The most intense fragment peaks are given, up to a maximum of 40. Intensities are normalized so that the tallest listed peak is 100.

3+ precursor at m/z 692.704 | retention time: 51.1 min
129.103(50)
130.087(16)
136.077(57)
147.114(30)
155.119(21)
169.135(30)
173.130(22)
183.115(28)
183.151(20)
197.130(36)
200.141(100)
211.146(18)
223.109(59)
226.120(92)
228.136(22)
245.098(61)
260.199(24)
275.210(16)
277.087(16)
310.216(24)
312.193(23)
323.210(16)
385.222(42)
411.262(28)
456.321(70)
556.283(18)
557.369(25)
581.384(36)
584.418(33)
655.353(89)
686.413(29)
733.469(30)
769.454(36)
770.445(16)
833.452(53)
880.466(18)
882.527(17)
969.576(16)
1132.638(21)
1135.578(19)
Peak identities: y1 at 147.114; y2 at 260.199; y4 at 456.321; y5 at 557.369; y6 at 686.413; y7 at 833.452; b2 at 197.130; b3 at 310.216; b4 at 411.262; b6 at 655.353; b8 at 880.466; y1-H2O at 129.103; y1-NH3 at 130.087; y7-CH4SO at 769.454; y10-CH4SO at 1132.638; a2 at 169.135; PIT internal at 312.193; PITPM(ox) internal at 556.283; imm. Y at 136.077
Candidate: VPITPM(ox)PQYSIM(ox)ETPVLK [0.99]
PTMs: oxidation on M6 and oxidation on M12 | Matched intensity: 49% | Backbone bonds with an ion: 11 of 17 | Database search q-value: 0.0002 | Protein match: Structure-specific endonuclease subunit SLX4 (SLX4, Q8IY92) | Taxon: Homo sapiens | Stretches of unproven order: V1-P2, P5-M6, P7-Q8, Y9-I11, P15-V16

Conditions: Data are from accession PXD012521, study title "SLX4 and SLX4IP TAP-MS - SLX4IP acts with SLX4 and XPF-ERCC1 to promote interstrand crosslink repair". The sample derives from Homo sapiens. Recorded for this sample: strain: HEK293T; material: cells; treatment: mitomycin C; dose: 100 ng/ml; time: 24 h; extract: tandem affinity purification (streptavidin and S-protein beads). Proteins were subjected to digestion with trypsin. Instrument: Q Exactive; fragmentation: HCD.